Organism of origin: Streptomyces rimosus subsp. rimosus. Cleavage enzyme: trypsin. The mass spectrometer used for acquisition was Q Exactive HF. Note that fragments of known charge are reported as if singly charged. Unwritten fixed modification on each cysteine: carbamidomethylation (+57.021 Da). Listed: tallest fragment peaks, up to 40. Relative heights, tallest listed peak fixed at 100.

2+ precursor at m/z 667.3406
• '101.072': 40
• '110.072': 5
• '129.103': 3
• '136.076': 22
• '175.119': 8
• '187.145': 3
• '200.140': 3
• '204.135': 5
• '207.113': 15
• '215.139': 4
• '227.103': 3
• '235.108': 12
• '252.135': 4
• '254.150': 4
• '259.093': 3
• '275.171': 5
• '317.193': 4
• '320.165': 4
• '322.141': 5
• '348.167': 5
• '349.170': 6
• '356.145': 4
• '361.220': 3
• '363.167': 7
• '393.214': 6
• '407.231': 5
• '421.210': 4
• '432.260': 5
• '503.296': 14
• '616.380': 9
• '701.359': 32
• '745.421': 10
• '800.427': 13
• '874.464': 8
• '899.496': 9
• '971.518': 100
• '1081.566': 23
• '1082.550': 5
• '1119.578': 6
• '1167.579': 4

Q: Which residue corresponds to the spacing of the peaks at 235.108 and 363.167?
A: The observed gap, 128.059, agrees with the residue mass of glutamine (Q), 128.059.

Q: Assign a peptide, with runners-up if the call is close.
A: {"YAQPEEIAASVR": "99%"}

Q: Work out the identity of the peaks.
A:
mz,ion
101.072,imm(Q)
136.076,imm(Y)
175.119,y1+
207.113,a2+
227.103,PE internal
235.108,b2+
259.093,EE internal
356.145,PEE internal
361.220,y3+
363.167,b3+
432.260,y4+
503.296,y5+
616.380,y6+
745.421,y7+
874.464,y8+
971.518,y9+
1081.566,y10-H2O+
1082.550,y10-NH3+

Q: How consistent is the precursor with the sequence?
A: From the calculated m/z, 667.3410, an error of -0.5 ppm follows.

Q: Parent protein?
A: 3-oxoacyl-[acyl-carrier-protein] reductase (fabG12, A0ABY3Z9G3), residues 198 to 209.

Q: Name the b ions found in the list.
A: b2 and b3.